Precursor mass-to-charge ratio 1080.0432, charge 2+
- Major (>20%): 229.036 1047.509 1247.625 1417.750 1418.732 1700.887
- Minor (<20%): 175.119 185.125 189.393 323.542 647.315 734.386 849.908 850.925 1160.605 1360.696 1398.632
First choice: VSASNPWGISLPSEPSEFVR (90%)
Modified residues: none
Calculated monoisotopic mass: 2158.0695 Da
Error: +1.1 ppm
Backbone bonds with an ion: 8 of 19
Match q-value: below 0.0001
From protein: Kalirin (KALRN, O60229)
Neutral mass: 2158.072 Da
Fragment assignments: 175.119 is y1, 734.386 is y6, 850.925 is y15 2+, 1047.509 is y9, 1160.605 is y10, 1247.625 is y11, 1360.696 is y12, 1417.750 is y13, 1700.887 is y15

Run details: Organism(s): Homo sapiens. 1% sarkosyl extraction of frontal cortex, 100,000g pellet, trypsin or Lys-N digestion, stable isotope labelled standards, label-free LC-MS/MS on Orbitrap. Sample conditions: material: frontal cortex; clinical group: Alzheimer's disease. Digestion enzyme: trypsin. Data were collected with HCD fragmentation on Orbitrap Eclipse.